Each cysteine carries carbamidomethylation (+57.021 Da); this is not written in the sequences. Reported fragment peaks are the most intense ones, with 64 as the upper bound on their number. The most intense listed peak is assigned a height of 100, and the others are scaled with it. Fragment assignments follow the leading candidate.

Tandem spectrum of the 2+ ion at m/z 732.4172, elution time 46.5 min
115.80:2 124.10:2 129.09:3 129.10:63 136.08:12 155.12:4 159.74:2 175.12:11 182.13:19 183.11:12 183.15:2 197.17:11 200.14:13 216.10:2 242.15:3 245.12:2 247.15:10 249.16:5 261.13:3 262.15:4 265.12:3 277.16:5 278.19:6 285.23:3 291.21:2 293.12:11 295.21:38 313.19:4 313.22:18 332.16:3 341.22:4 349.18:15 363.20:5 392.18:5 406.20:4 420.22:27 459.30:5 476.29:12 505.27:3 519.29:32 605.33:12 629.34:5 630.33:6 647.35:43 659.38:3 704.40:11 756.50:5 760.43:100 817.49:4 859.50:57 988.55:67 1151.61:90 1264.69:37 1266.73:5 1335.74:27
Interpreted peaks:
175.12 y1
262.15 y2
349.18 y3
420.22 y4
519.29 y5
647.35 y6
760.43 y7
859.50 y8
988.55 y9
1151.61 y10
1264.69 y11
1335.74 y12
200.14 b2
313.22 b3
476.29 b4
605.33 b5
704.40 b6
817.49 b7
245.12 y2-NH3
332.16 y3-NH3
629.34 y6-H2O
630.33 y6-NH3
182.13 b2-H2O
183.11 b2-NH3
295.21 b3-H2O
285.23 a3
242.15 internal-LQ
249.16 internal-IY-CO
265.12 internal-YE-CO
277.16 internal-IY
293.12 internal-YE
341.22 internal-VLQ
392.18 internal-YEV
406.20 internal-IYE
505.27 internal-IYEV
136.08 immonium Y
Candidates:
1. KAIYEVLQVASSR | 99%
Modifications: none; Monoisotopic mass: 1462.8144 Da; Explained intensity: 84%; Bonds covered: 12 of 12; From protein: DNA (cytosine-5)-methyltransferase 3A (DNMT3A, Q9Y6K1); Protein positions: 367-379; Order not shown by the fragments: none

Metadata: The specimen is from Homo sapiens. Protease used: trypsin. Peptide fragmentation: HCD.